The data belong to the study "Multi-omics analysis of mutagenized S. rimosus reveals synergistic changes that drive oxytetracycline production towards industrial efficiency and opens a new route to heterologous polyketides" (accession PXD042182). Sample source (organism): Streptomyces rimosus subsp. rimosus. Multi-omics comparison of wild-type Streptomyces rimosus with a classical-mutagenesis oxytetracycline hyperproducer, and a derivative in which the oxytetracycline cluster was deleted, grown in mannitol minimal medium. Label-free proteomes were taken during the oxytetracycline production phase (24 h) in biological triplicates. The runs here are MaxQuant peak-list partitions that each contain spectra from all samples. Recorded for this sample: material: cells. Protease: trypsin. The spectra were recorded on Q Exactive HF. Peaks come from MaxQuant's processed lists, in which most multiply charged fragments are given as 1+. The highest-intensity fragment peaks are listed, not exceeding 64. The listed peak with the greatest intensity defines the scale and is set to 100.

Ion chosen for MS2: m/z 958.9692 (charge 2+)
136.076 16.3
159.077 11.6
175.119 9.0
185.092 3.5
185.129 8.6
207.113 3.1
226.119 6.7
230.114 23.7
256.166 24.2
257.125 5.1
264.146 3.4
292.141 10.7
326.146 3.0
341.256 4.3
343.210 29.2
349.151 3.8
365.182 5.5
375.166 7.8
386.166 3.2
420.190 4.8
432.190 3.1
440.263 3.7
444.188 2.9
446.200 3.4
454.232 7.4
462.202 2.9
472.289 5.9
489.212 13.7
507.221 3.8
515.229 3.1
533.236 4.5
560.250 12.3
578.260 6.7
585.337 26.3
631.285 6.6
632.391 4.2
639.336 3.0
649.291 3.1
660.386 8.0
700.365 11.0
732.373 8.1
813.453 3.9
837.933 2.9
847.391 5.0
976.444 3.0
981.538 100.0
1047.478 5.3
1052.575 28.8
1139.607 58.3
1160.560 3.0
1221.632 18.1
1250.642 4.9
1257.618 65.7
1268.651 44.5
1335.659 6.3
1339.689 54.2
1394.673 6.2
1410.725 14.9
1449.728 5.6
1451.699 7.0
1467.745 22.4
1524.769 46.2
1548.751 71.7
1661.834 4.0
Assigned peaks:
175.12,y1+ +R
343.21,y3+ +PA
585.34,y5+ +LE
700.37,y6+ +D
813.45,y7+ +L
981.54,y9+ +PA
1052.58,y10+ +A
1139.61,y11+ +S
1268.65,y12+ +E
1339.69,y13+ +A
1410.73,y14+ +A
1467.75,y15+ +G
1524.77,y16+ +G
159.08,b2+ +SA
230.11,b3+ +A
507.22,b6+ +YGG
578.26,b7+ +A
649.29,b8+ +A
1250.64,y12-H2O+
1449.73,y15-H2O+
375.17,b4-H2O+
432.19,b5-H2O+
489.21,b6-H2O+
560.25,b7-H2O+
631.29,b8-H2O+
185.13,internal AL
257.13,internal GGAA
349.15,internal AYGG
639.34,internal PALDLE
136.08,imm. Y
Shortlist:
  SAAYGGAAESAPALDLEPAR (confidence 99%)
Mods: none; Calculated mass: 1915.9276 Da; Mass error: -1.9 ppm; Explained intensity: 64%; Backbone bonds with an ion: 15 of 19; Source protein: Oxidative stress defense protein (SRIMR7_31100, A0ABY3Z9N4); Neutral mass: 1915.924 Da; Order not fixed by the main ion series: S1-A2, P12-A13, L16-E17, P18-A19